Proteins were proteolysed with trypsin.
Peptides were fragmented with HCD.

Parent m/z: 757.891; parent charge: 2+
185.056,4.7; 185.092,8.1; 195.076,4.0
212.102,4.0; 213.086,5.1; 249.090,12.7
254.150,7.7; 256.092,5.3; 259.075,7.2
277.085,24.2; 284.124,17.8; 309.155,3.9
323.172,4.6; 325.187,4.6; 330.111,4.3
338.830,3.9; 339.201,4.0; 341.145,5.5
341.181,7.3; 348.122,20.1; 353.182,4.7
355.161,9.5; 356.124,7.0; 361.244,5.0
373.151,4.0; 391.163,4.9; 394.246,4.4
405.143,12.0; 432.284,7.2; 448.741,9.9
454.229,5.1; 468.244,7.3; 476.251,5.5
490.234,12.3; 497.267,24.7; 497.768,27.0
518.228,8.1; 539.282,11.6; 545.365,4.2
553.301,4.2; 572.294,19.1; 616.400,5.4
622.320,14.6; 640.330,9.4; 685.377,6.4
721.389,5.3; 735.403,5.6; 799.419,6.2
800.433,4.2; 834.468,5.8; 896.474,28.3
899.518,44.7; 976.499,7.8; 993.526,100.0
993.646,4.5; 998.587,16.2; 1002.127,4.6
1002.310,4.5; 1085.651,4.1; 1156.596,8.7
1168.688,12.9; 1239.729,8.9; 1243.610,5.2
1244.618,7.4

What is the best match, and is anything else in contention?
* GTLSYPPNLPGWGR, 0.99

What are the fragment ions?
y(9) 993.53, y(8) 896.47, y(9)++ isotope 497.77, y(9)++ 497.27, y(5) 572.29, y(11)++ 622.32, y(8)++ 448.74, y(10) 1156.60, y(9)-NH3 976.50, b(3)-H2O 254.15, y(11) isotope 1244.62, b(4)-H2O 341.18, y(6) 685.38, y(7) 799.42, y(11) 1243.61, internal-PNL 325.19, internal-PPN 309.16
Probably co-isolated: M(ox)EAGIVPADALATIK, charge 2, m/z 758.41; its peaks: b(2) 277.09, b(3) 348.12, y(3) 361.24, b(4) 405.14, y(4) 432.28, b(5) 518.23, y(5) 545.37, y(6) 616.40, y(9) 899.52, y(10) 998.59, y(12) 1168.69, y(13) 1239.73